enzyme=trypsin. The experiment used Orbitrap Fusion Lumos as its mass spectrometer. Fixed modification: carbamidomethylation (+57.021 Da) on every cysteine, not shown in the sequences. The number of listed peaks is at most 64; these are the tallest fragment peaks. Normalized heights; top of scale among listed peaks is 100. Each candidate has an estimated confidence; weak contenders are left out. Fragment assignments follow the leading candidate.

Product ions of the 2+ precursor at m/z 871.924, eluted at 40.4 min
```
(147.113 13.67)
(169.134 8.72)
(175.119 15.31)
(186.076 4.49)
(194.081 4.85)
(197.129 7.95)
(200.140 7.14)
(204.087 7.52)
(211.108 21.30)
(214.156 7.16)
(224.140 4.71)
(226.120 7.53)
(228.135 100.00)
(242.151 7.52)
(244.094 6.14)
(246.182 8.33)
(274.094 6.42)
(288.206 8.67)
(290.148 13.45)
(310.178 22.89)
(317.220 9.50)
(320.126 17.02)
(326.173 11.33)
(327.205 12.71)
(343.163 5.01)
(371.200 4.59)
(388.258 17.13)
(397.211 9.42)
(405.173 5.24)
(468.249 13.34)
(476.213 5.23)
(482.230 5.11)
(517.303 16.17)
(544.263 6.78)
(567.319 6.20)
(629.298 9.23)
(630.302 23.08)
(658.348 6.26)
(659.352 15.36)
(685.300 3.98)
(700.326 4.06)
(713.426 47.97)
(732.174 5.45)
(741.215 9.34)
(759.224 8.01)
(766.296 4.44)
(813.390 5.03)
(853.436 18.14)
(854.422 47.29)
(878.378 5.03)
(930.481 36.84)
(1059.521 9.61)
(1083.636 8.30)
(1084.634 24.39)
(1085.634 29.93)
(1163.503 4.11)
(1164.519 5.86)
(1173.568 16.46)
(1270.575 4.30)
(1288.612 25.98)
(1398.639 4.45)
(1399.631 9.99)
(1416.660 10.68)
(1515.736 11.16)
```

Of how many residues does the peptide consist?
Residue count: 16.

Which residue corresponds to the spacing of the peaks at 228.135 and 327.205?
A gap of 99.070 fits valine (V), residue mass 99.068.

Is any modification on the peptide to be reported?
No reportable modification.

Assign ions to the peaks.
- 147.113: y1 +K
- 246.182: y2 +V
- 317.220: y3 +A
- 388.258: y4 +A
- 517.303: y5 +E
- 713.426: y7 +PV
- 930.481: y9 +GC
- 1059.521: y10 +E
- 1173.568: y11 +N
- 1288.612: y12 +D
- 1416.660: y13 +Q
- 1515.736: y14 +V
- 228.135: b2 +VQ
- 327.205: b3 +V
- 1270.575: y12-H2O
- 1398.639: y13-H2O
- 1399.631: y13-NH3
- 700.326: y13-NH3++
- 813.390: y15-H2O++
- 211.108: b2-NH3
- 310.178: b3-NH3
- 200.140: a2
- 169.134: int(PV-CO)
- 197.129: int(PV)
- 242.151: int(AAV)
- 244.094: int(QD)
- 326.173: int(PVE)
- 343.163: int(VQD)
- 397.211: int(PVEA)
- 468.249: int(PVEAA)
- 567.319: int(PVEAAV)

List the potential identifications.
VQVQDNEGCPVEAAVK
Estimated probability: 99%

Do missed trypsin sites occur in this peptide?
No.